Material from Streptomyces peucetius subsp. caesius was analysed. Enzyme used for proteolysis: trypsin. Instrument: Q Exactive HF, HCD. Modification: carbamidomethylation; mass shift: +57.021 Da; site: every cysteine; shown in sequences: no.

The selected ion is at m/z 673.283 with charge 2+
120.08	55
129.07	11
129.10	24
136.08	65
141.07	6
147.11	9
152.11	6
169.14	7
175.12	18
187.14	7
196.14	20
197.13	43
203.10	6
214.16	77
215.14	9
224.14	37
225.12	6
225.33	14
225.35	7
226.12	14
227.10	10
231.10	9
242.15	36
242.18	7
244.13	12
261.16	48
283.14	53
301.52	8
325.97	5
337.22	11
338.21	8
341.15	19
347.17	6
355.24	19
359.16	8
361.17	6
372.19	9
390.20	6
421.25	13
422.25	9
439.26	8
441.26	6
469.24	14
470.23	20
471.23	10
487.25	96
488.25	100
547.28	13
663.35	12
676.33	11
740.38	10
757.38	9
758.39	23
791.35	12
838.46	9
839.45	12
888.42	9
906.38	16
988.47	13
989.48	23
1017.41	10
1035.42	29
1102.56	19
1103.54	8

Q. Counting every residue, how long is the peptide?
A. 11 amino acid residues.

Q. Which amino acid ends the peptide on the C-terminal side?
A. Residue: arginine (R).

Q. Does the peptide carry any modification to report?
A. No, none to report.

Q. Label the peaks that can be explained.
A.
175.12  y1
347.17  y3
547.28  y5
676.33  y6
791.35  y7
906.38  y8
1035.42  y9
1017.41  y9-H2O
283.14  a2
120.08  imm F
136.08  imm Y

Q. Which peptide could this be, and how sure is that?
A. FYEDDESIGDR 99%

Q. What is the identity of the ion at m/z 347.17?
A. Identity of m/z 347.17: y3 - the last 3 residues (GDR), charge 1+.

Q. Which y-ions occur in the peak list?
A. y1, y3, y5, y6, y7, y8 and y9.

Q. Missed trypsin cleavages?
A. None were missed.